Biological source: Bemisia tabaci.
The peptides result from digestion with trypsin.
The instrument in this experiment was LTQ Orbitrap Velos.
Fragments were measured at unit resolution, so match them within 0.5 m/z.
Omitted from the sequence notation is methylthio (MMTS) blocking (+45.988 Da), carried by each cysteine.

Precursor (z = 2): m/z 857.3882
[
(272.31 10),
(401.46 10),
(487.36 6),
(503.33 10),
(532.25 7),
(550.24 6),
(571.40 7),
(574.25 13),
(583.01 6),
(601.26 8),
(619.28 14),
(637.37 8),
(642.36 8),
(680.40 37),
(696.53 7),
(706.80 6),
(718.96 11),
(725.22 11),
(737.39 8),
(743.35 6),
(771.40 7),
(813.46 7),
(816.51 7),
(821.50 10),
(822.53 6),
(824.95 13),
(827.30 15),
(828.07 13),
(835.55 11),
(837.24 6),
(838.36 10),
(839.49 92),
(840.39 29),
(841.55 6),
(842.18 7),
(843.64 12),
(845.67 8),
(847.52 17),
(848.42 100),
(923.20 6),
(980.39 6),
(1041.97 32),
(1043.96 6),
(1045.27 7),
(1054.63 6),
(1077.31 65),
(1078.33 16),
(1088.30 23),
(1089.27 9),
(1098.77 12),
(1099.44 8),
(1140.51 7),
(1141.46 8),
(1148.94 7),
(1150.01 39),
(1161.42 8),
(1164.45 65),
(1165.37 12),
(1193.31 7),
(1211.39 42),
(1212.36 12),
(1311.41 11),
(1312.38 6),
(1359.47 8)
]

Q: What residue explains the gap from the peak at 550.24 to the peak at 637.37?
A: The peaks are 87.13 apart, matching serine (S) with residue mass 87.03.

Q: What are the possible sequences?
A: TAETFSPQDYAAEQR
Posterior probability: 99%

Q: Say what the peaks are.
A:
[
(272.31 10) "?",
(401.46 10) "?",
(487.36 6) "?",
(503.33 10) "y4",
(532.25 7) "b5-H2O",
(550.24 6) "b5",
(571.40 7) "?",
(574.25 13) "y5",
(583.01 6) "y10²⁺",
(601.26 8) "?",
(619.28 14) "b6-H2O",
(637.37 8) "b6",
(642.36 8) "?",
(680.40 37) "?",
(696.53 7) "?",
(706.80 6) "y12²⁺",
(718.96 11) "?",
(725.22 11) "?",
(737.39 8) "y6",
(743.35 6) "?",
(771.40 7) "y13²⁺",
(813.46 7) "?",
(816.51 7) "?",
(821.50 10) "?",
(822.53 6) "?",
(824.95 13) "?",
(827.30 15) "?",
(828.07 13) "?",
(835.55 11) "?",
(837.24 6) "?",
(838.36 10) "?",
(839.49 92) "?",
(840.39 29) "?",
(841.55 6) "?",
(842.18 7) "?",
(843.64 12) "?",
(845.67 8) "?",
(847.52 17) "?",
(848.42 100) "parent-H2O²⁺",
(923.20 6) "?",
(980.39 6) "y8",
(1041.97 32) "?",
(1043.96 6) "?",
(1045.27 7) "?",
(1054.63 6) "?",
(1077.31 65) "y9",
(1078.33 16) "y9 M+1",
(1088.30 23) "?",
(1089.27 9) "?",
(1098.77 12) "?",
(1099.44 8) "?",
(1140.51 7) "b10",
(1141.46 8) "?",
(1148.94 7) "?",
(1150.01 39) "?",
(1161.42 8) "?",
(1164.45 65) "y10",
(1165.37 12) "y10 M+1",
(1193.31 7) "b11-H2O",
(1211.39 42) "b11",
(1212.36 12) "b11 M+1",
(1311.41 11) "y11",
(1312.38 6) "y11 M+1",
(1359.47 8) "?"
]

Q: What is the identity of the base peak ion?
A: Peak at m/z 848.42, assigned parent-H2O²⁺: the whole peptide after loss of water.

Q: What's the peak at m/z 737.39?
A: Ion y6 is the peak at m/z 737.39: the last 6 residues (YAAEQR), charge 1+.

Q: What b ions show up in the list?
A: b5, b6, b10 and b11.

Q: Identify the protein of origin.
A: Small ribosomal subunit protein mS38 (BEMITA_LOCUS9988, A0A9P0AGN7), residues 174 to 188.